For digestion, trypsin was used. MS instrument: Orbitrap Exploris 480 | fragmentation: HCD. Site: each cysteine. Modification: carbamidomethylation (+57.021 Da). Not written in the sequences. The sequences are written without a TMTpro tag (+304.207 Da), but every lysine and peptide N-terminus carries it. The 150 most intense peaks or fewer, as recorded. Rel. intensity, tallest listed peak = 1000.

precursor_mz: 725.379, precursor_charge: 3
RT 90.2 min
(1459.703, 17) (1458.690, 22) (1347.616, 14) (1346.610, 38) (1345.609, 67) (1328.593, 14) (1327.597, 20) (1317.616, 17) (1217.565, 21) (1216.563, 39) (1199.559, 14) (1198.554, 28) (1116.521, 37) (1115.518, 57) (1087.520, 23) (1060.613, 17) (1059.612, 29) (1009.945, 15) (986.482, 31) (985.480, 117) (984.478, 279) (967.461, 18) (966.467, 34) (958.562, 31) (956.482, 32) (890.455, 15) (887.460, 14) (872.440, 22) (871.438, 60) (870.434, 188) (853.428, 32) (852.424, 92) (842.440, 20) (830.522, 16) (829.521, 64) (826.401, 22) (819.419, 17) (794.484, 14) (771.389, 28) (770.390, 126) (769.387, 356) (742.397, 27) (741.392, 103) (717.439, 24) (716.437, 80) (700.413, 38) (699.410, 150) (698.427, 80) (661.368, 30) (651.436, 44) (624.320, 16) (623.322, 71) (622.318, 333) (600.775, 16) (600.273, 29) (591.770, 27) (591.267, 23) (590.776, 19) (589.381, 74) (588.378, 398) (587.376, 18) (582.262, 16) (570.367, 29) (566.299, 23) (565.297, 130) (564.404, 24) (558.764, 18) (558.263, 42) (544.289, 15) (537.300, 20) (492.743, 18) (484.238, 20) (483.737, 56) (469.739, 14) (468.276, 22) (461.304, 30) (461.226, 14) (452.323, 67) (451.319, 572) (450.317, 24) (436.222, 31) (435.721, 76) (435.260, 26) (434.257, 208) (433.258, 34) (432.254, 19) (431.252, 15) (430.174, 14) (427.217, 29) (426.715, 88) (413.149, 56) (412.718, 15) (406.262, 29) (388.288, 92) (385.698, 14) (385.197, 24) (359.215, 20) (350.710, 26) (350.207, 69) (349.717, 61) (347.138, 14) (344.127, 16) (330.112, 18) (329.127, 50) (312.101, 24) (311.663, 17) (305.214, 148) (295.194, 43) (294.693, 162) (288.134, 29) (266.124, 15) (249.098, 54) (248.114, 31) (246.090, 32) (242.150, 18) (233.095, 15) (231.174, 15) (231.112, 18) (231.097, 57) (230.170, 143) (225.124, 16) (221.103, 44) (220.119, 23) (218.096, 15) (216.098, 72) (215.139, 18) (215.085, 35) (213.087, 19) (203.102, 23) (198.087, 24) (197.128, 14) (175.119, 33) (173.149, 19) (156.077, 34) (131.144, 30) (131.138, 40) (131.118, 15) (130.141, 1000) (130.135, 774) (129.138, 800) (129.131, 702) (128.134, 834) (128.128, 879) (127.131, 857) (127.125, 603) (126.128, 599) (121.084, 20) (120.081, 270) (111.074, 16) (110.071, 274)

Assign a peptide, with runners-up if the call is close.
EMGFTNMTEIQHK - confident

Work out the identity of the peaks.
130.141	tag reporter
128.128	tag reporter
127.131	tag reporter
128.134	tag reporter
129.138	tag reporter
130.135	tag reporter
129.131	tag reporter
127.125	tag reporter
126.128	tag reporter
451.319	y1
588.378	y2
769.387	b4
622.318	b3
984.478	b6
110.071	imm. H
120.081	imm. F
434.257	b1
870.434	b5
294.693	y2²⁺
699.410	y3-NH3
305.214	intact tag
565.297	b2
770.390	b4 M+1
985.480	b6 M+1
741.392	a4
852.424	b5-H2O
716.437	y3
698.427	y3-H2O
589.381	y2 M+1
216.098	int(TN)
623.322	b3 M+1
350.207	y3-NH3²⁺
452.323	y1 M+1
1345.609	b9
829.521	y4
871.438	b5 M+1
1115.518	b7
231.097	int(TE)
329.127	int(TNM-H2O)
295.194	y2²⁺ M+1
131.138	tag reporter
1216.563	b8
700.413	y3-NH3 M+1
1346.610	b9 M+1
1116.521	b7 M+1
215.085	int(MT-H2O)
966.467	b6-H2O
246.090	int(NM)
956.482	a6
853.428	b5-H2O M+1
958.562	y5
986.482	b6 M+2
131.144	tag reporter
406.262	a1
570.367	y2-H2O
1059.612	y6
1198.554	b8-H2O
771.389	b4 M+2
742.397	a4 M+1
350.710	y3-NH3²⁺ M+1
435.260	b1 M+1
717.439	y3 M+1
198.087	int(TN-H2O)
203.102	int(TE-CO)
566.299	b2 M+1
1087.520	a7
1458.690	b10
872.440	b5 M+2
1217.565	b8 M+1
1327.597	b9-H2O
121.084	imm. F M+1
537.300	a2
842.440	a5
213.087	int(TE-H2O)
967.461	b6-H2O M+1
242.150	int(IQ)
1459.703	b10 M+1
1317.616	a9
1060.613	y6 M+1
830.522	y4 M+1
624.320	b3 M+2
111.074	imm. H M+1
266.124	int(QH)
218.096	int(NM-CO)
233.095	int(MT)
1199.559	b8-H2O M+1
1347.616	b9 M+2
347.138	int(TNM)
1328.593	b9-H2O M+1

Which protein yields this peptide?
ATP-dependent RNA helicase DDX18 (DDX18, Q9NVP1), residues 196 to 208.

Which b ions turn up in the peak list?
b1, b2, b3, b4, b5, b6, b7, b8, b9 and b10.

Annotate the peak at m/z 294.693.
m/z 294.693 is identified as y2²⁺, representing the last 2 residues (HK), charge 2+.